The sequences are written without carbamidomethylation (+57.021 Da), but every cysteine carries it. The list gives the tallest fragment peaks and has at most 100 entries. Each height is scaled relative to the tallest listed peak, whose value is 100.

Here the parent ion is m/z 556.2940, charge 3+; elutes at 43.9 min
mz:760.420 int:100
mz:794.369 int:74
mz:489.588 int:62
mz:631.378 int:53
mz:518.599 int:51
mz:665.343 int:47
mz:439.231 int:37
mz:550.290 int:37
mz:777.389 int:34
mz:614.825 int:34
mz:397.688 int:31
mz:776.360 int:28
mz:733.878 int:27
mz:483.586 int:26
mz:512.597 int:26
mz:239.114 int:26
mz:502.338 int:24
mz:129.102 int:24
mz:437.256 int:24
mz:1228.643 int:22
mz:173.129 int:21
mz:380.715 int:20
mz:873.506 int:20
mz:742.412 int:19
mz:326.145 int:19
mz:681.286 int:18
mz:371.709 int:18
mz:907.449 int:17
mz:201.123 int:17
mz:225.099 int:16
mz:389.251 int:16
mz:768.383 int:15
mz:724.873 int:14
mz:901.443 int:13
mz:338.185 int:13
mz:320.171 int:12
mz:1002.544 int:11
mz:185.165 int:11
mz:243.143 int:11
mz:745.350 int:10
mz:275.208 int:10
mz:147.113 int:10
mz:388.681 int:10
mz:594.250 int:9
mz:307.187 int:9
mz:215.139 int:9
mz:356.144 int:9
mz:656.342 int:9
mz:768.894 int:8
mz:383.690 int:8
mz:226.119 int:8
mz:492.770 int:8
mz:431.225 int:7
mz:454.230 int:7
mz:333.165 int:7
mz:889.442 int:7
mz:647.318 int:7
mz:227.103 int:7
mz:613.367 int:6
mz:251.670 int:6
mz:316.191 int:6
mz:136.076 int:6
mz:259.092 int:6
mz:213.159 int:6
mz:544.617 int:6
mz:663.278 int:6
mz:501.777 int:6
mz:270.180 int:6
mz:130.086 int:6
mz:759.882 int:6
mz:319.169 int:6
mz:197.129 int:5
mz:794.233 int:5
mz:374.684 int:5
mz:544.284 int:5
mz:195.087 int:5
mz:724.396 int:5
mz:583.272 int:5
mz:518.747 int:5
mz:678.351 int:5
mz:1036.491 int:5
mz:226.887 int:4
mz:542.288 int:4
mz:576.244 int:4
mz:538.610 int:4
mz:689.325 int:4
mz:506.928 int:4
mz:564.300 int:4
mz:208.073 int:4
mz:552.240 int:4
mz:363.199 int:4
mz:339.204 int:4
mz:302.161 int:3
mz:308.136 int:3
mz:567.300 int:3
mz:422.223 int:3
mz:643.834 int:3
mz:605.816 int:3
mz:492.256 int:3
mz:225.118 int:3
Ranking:
1. ISHTPEEIEELNKK | almost certain
Mods: none
Molecular formula: C72H119N19O26
Cleavages seen: 12 of 13
Source protein: Lam-1 (WBGene00098403, A0A2A6CB13)
Taxon: Pristionchus pacificus
Residues whose order the peaks leave open: P5-E6
Interpreted peaks:
  760.42 y6
  794.37 b7
  489.59 y12³⁺
  631.38 y5
  518.60 y13³⁺
  665.34 y11²⁺
  439.23 b4
  550.29 precursor-H2O³⁺
  777.39 y13²⁺
  614.83 y10²⁺
  397.69 b7²⁺
  776.36 b7-H2O
  733.88 y12²⁺
  239.11 int(HT)
  502.34 y4
  129.10 y1-H2O
  437.26 y7²⁺
  1228.64 y10
  173.13 a2
  380.72 y6²⁺
  873.51 y7
  742.41 y6-H2O
  326.15 int(SHT)
  371.71 y6-H2O²⁺
  907.45 b8
  201.12 b2
  225.10 int(SH)
  389.25 y3
  768.38 y13-H2O²⁺
  724.87 y12-H2O²⁺
  338.19 b3
  320.17 b3-H2O
  1002.54 y8
  243.14 int(NK)
  275.21 y2
  147.11 y1
  388.68 b7-H2O²⁺
  307.19 y5-H2O²⁺
  356.14 int(PEE)
  656.34 y11-H2O²⁺
  492.77 y8-H2O²⁺
  454.23 b8²⁺
  333.17 b6²⁺
  889.44 b8-H2O
  647.32 b6-H2O
  227.10 int(PE)
  613.37 y5-H2O
  251.67 y4²⁺
  316.19 y5²⁺
  259.09 int(EE)
  501.78 y8²⁺
  130.09 y1-NH3
  583.27 b10²⁺
  518.75 b9²⁺
  1036.49 b9
  308.14 int(SHT-H2O)
  605.82 y10-H2O²⁺

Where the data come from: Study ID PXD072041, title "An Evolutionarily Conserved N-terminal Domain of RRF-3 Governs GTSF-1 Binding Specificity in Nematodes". Species listed for the study: Caenorhabditis briggsae and Pristionchus pacificus. Experimental condition: material: whole animals (gravid adults); genotype: wild type; treatment: IgG control (rabbit IgG); time: adult; extract: immunoprecipitation. enzyme=trypsin. Instrument: Q Exactive Plus; fragmentation: HCD.